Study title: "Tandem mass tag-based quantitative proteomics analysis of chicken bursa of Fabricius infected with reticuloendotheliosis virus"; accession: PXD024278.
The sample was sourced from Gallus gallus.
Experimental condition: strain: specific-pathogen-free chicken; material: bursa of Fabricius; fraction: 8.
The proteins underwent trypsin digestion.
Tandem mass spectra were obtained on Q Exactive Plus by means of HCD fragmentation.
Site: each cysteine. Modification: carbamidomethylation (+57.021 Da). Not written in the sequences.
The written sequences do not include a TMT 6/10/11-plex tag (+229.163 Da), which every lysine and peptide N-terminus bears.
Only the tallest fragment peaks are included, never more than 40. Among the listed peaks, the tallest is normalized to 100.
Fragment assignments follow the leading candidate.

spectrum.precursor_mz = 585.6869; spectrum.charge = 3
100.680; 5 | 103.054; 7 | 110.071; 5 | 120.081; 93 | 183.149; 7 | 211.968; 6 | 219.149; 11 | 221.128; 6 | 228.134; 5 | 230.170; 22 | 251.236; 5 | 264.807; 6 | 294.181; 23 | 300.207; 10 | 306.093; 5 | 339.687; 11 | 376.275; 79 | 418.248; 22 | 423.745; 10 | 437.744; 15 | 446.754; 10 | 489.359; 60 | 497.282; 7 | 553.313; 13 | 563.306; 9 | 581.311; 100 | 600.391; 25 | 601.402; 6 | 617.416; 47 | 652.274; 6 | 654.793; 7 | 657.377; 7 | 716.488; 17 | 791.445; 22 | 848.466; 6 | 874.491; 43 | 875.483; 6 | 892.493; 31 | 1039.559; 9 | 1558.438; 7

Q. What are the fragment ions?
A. 376.28 = y1 +K; 489.36 = y2 +L; 617.42 = y3 +Q; 716.49 = y4 +V; 418.25 = b2 +ST; 581.31 = b3 +Y; 791.45 = b5 +PL; 892.49 = b6 +T; 1039.56 = b7 +F; 600.39 = y3-NH3; 563.31 = b3-H2O; 874.49 = b6-H2O; 553.31 = a3; 228.13 = internal VQ; 120.08 = immonium F; 230.17 = whole tag

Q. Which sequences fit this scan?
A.
1. STYPLTFVQLK, firm

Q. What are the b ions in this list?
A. b2, b3, b5, b6 and b7.

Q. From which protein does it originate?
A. Beta-galactosidase (GLB1, A0A8V0Z0Z6), residues 393 to 403.

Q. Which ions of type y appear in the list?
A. y1, y2, y3 and y4.